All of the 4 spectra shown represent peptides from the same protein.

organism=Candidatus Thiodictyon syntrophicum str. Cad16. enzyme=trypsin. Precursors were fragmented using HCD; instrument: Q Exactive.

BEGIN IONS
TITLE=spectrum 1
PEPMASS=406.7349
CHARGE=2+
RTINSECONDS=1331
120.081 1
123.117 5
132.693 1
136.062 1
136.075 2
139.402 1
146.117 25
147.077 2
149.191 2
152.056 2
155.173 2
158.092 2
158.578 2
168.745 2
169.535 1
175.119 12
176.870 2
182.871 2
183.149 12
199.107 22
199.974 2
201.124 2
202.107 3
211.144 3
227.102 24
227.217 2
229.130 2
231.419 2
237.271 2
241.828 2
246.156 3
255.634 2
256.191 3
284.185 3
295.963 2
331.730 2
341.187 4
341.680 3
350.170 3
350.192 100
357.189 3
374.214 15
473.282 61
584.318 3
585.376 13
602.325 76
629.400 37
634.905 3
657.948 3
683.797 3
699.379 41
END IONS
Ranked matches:
#1 LPEVQAR	99%
Peak annotations: y1-NH3 158.092, y1 175.119, a2 183.149, int(PE-CO) 199.107, b2 211.144, int(PE) 227.102, y2-NH3 229.130, y2 246.156, y6-H2O^2 341.187, y6-NH3^2 341.680, y6^2 350.192, y3-NH3 357.189, y3 374.214, y4 473.282, y5-H2O 584.318, y5 602.325, y6 699.379

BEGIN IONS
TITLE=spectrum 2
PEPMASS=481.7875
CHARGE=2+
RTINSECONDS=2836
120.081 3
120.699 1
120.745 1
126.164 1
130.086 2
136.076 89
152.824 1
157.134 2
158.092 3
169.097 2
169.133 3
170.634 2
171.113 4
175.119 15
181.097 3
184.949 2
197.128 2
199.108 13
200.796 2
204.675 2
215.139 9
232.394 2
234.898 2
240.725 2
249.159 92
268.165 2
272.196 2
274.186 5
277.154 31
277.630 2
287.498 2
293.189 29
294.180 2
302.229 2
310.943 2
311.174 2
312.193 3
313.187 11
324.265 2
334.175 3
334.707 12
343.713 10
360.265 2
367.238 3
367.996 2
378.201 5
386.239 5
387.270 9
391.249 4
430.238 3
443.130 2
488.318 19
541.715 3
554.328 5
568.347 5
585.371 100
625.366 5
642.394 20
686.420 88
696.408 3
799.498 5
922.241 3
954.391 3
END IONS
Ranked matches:
#1 YLTPTLVR	99%
Peak annotations: imm(Y) 136.076, y1-NH3 158.092, int(TP-CO) 171.113, y1 175.119, int(TP-H2O) 181.097, int(LT-H2O) 197.128, int(TP) 199.108, int(LT) 215.139, a2 249.159, y2 274.186, b2 277.154, y5^2 293.189, int(LTP-H2O) 294.180, int(LTP) 312.193, y6-H2O^2 334.707, y6^2 343.713, b3 378.201, y3 387.270, y7-H2O^2 391.249, y4 488.318, y5-NH3 568.347, y5 585.371, y6 686.420, y7 799.498

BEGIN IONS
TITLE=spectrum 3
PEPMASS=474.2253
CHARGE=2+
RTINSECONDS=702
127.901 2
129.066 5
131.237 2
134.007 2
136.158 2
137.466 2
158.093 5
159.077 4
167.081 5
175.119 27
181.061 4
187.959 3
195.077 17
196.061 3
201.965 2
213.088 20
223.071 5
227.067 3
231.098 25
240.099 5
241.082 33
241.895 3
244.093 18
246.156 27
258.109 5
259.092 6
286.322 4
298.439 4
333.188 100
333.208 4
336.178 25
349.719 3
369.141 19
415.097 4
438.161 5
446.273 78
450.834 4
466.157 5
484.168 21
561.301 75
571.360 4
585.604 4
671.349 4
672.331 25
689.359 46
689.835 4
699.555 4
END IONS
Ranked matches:
#1 EEQDLSAR	99%
Peak annotations: y1-NH3 158.093, int(SA) 159.077, y1 175.119, a2 231.098, int(EQ-H2O) 240.099, b2-H2O 241.082, int(QD) 244.093, y2 246.156, int(EQ) 258.109, b2 259.092, y3 333.188, y6-H2O^2 336.178, b3-H2O 369.141, y4 446.273, b4-H2O 484.168, y5 561.301, y6-H2O 671.349, y6-NH3 672.331, y6 689.359

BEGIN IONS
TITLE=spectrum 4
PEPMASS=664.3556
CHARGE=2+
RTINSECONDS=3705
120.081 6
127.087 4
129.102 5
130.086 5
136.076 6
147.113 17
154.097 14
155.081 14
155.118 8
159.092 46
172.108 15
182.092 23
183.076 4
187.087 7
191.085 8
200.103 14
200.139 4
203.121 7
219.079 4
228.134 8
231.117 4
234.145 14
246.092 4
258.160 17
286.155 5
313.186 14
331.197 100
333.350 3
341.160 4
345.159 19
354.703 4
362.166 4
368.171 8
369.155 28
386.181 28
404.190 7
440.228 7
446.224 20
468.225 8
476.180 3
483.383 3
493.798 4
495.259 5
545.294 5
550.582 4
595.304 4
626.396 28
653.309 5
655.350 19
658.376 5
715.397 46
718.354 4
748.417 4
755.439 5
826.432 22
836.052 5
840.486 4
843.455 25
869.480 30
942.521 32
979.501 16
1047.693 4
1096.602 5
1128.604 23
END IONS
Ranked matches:
#1 QAWVQGLVDPSK	99%
Peak annotations: y1-H2O 129.102, y1-NH3 130.086, y1 147.113, imm(W) 159.092, a2 172.108, b2-H2O 182.092, b2-NH3 183.076, b2 200.103, int(VQ-CO) 200.139, int(VQ) 228.134, y2 234.145, int(WV-CO) 258.160, int(WV) 286.155, y3-H2O 313.186, y3 331.197, b3-H2O 368.171, b3-NH3 369.155, b3 386.181, y4 446.224, b4-NH3 468.225, y5 545.294, b6-NH3 653.309, p-H2O^2 655.350, y6 658.376, y7 715.397, y8-NH3 826.432, y8 843.455, y9 942.521, b9-H2O 979.501, y10 1128.604

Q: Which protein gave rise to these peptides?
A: peptidylprolyl isomerase (THSYN_28850, A0A2K8UG46).

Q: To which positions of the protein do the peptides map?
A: LPEVQAR (108-114), EEQDLSAR (131-138), YLTPTLVR (157-164), QAWVQGLVDPSK (290-301).

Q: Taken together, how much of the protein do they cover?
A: The peptides include 35 of the 335 residues of the protein (10%).